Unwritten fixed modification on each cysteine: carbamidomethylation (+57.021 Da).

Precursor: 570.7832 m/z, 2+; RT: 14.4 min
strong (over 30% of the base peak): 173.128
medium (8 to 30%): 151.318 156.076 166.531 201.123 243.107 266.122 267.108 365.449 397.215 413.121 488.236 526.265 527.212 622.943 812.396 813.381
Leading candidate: SLQNTAEIQH (99%)
PTMs: none; Formula: C47H77N15O18; Theoretical neutral mass: 1139.5571 Da; Share of listed intensity explained: 70%; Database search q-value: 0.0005; Source protein: Stanniocalcin-2 (Stc2, O88452); Residues: 46-55; Cleavage: one end was not made by the enzyme; Order not fixed by the main ion series: S1-L2, N4-A6, I8-Q9
Peak annotations: 156.076: y1+ | 397.215: y3+ | 526.265: y4+ | 812.396: y7+ | 201.123: b2+ | 266.122: y2-H2O+ | 267.108: y2-NH3+ | 173.128: a2+ | 243.107: int QN

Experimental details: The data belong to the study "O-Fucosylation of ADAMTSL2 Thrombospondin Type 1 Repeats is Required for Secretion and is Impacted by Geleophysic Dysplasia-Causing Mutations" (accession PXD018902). Species sampled: Mus musculus. Recorded for this sample: strain: HEK293T (expression host); material: purified recombinant ADAMTSL2-Myc-6xHis protein. Digestion: chymotrypsin. The peptide ions were fragmented by HCD; the mass spectrometer was Q Exactive.